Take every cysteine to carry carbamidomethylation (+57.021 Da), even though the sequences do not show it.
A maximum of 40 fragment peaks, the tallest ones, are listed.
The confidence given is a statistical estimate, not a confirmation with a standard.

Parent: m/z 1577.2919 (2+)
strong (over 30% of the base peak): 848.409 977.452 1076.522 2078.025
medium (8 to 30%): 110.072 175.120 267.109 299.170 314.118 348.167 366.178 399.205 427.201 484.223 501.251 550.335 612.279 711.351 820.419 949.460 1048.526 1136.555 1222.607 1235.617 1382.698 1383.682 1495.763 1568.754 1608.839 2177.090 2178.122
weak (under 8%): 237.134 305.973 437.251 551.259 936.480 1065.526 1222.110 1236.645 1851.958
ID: [-17.0265]-QAMLGQVHEVPEGWLIFVAEQEELYVR
How sure: 99%
Modifications: cyclisation to pyroglutamate on the N-terminus | Chemical formula: C145H217N35O42S | Error: +1.6 ppm | Explained intensity: 83% | Source protein: Collagen alpha-1(XVIII) chain (COL18A1, P39060) | Organism: Homo sapiens
Ion assignments: 175.120 (y1), 437.251 (y3), 550.335 (y4), 936.480 (y7), 1065.526 (y8), 1136.555 (y9), 1235.617 (y10), 1382.698 (y11), 1495.763 (y12), 1608.839 (y13), 1851.958 (y15), 1222.110 (y20²⁺), 314.118 (b3), 427.201 (b4), 484.223 (b5), 612.279 (b6), 711.351 (b7), 848.409 (b8), 977.452 (b9), 1076.522 (b10), 399.205 (a4), 820.419 (a8), 949.460 (a9), 1048.526 (a10), 1568.754 (p-NH3²⁺), 237.134 (int VH), 267.109 (int HE), 299.170 (int LGQ), 348.167 (int VHE-H2O), 366.178 (int VHE), 110.072 (imm H), 1222.607 (y20²⁺+i)

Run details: The sample was sourced from Homo sapiens. Experimental condition: run type: fraction series; material: kidney cortex biopsy, pooled; fraction: gel slice 04. The proteins underwent trypsin digestion. MS used: Q Exactive HF.